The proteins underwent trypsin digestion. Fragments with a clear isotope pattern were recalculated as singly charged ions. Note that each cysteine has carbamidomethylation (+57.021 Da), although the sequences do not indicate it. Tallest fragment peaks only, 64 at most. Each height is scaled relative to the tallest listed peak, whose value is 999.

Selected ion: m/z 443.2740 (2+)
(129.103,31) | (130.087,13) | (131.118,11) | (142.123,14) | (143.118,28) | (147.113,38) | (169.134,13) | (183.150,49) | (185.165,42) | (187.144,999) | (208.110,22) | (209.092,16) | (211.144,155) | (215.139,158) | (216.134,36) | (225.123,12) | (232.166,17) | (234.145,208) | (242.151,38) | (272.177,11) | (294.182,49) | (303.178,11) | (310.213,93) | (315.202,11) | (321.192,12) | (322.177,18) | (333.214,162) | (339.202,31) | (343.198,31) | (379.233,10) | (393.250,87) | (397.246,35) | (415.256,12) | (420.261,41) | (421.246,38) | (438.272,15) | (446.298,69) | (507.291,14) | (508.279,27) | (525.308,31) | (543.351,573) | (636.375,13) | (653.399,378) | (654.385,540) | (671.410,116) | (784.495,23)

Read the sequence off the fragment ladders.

The 2+ precursor at m/z 443.2740 corresponds to a neutral mass of 884.533 Da.

y-ion series, C-terminus onward, starting at 19.018 (water plus a proton):
y1 147.113: +128.095 = K
y2 234.145: +87.032 = S
y3 333.214: +99.069 = V
y4 446.298: +113.084 = L/I
y5 543.351: +97.053 = P
y6 671.410: +128.059 = Q
y7 784.495: +113.085 = L/I
The gap from the last y ion to the whole peptide (MH+) is 101.05, which corresponds to T

Start at 1.007 (a proton) and follow the b series from the N-terminus:
b2 215.139: +214.132 = a gap that fits L/I + T (order open)
b3 343.198: +128.059 = Q

Peptide matched to the spectrum: TLQPLVSK, computed mass 884.533 Da. The steps do not tell L from I, so the letters chosen there are not shown by the ladders.

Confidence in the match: 99%
Annotated peaks: y1-H2O (129.103), y1-NH3 (130.087), y1 (147.113), internal PL-CO (183.150), a2 (187.144), internal PL (211.144), b2 (215.139), y2-H2O (216.134), y2 (234.145), internal LQ (242.151), y5^2 (272.177), internal PLV (310.213), a3 (315.202), y3 (333.214), internal LQP (339.202), b3 (343.198), internal PLVS (397.246), internal QPLV (438.272), y4 (446.298), y5 (543.351), y6-H2O (653.399), y6-NH3 (654.385), y6 (671.410), y7 (784.495)